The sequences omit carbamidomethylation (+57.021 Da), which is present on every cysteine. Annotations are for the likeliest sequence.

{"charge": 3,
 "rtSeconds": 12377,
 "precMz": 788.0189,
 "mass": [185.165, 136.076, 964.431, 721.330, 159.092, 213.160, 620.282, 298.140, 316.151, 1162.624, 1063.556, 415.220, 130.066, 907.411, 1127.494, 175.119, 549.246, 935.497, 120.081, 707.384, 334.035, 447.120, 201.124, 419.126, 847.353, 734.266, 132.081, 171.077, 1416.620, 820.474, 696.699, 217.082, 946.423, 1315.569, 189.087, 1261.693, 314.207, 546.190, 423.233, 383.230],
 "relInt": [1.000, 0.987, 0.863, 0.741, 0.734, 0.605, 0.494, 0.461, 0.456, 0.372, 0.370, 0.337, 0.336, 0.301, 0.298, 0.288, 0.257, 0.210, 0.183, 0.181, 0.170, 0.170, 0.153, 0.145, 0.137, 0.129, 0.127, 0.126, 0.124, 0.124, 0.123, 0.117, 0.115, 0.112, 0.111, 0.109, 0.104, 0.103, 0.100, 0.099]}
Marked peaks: int. IV-CO 185.165, imm. Y 136.076, y8+ 964.431, y6+ 721.330, imm. W 159.092, int. IV 213.160, y5+ 620.282, y7+ 907.411, y9+ 1127.494, y1+ 175.119, y4+ 549.246, int. VT 201.124, b7+ 847.353, b6+ 734.266, int. TS-H2O 171.077, y12+ 1416.620, b8+ 946.423, y11+ 1315.569, int. TS 189.087, int. IVT 314.207
Peptide matches:
  [+43.0058]-VSSPCCIVTSTYGWTANMER | 99%
Modifications: carbamylation on the N-terminus
Theoretical neutral mass: 2361.0188 Da
Precursor error: +6.8 ppm

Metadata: The sample under study is from Homo sapiens. Experimental condition: material: cell line; strain: TOV112D. The fragments were produced by HCD.